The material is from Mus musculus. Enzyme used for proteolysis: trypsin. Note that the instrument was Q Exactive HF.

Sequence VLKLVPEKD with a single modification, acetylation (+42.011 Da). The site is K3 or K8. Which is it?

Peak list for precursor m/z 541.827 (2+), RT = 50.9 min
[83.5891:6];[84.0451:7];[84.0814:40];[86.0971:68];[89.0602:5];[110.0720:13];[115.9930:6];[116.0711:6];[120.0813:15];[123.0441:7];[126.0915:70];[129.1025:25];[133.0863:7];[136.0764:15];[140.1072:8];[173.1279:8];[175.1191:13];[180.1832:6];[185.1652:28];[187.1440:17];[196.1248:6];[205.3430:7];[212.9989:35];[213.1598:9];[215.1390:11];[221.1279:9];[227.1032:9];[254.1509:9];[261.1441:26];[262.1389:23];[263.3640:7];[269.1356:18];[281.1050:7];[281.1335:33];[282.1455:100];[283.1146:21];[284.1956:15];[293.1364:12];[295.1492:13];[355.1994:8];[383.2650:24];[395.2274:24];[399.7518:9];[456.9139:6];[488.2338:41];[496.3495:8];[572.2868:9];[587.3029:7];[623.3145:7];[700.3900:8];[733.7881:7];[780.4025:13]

The site is K3: VLK[+42.0106]LVPEKD. K3 accounts for y2 at 262.1389, b3 at 383.2650 and y4 at 488.2338, which K8 cannot do.

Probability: 98%
Marked peaks: 84.0451 imm E-H2O | 84.0814 imm K-NH3 | 86.0971 imm L/I | 126.0915 imm K(ac)-NH3 | 185.1652 a2 | 213.1598 b2 | 262.1389 y2 | 355.1994 int. PEK | 383.2650 b3 | 488.2338 y4 | 496.3495 b4 | 587.3029 y5 | 700.3900 y6